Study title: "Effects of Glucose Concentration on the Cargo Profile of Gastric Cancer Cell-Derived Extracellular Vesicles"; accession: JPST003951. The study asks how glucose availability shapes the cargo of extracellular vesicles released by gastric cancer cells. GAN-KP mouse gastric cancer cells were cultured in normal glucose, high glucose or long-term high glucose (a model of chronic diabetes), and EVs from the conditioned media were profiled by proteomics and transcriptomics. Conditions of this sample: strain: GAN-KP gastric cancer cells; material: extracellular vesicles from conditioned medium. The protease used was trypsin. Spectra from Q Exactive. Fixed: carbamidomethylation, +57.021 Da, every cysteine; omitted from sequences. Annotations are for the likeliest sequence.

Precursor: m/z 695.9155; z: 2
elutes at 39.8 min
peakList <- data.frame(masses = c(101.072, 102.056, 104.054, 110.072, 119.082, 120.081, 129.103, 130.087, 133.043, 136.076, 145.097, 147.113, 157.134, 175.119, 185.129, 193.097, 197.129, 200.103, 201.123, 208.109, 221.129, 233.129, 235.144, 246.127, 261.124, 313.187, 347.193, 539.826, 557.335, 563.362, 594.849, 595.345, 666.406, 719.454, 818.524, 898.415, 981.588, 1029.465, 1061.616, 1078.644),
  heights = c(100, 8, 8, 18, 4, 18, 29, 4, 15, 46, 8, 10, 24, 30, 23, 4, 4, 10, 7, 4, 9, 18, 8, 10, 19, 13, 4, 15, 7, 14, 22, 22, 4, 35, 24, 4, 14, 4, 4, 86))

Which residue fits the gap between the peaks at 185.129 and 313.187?
The spacing of 128.058 matches glutamine (Q), whose residue mass is 128.059.

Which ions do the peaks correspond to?
101.072 [imm(Q)], 120.081 [imm(F)], 136.076 [imm(Y)], 157.134 [a_2], 175.119 [y_1], 185.129 [b_2], 200.103 [internal AQ], 233.129 [internal PY-CO], 261.124 [internal PY], 313.187 [b_3], 539.826 [y_9++], 563.362 [y_4], 595.345 [y_10-NH3++], 719.454 [y_6], 818.524 [y_7], 981.588 [y_8], 1061.616 [y_9-NH3], 1078.644 [y_9]

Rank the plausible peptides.
- LAQPYVGVFLKR [99%]

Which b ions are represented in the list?
b2 and b3.

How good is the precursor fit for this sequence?
Theoretical m/z 695.9139; mass error +2.3 ppm.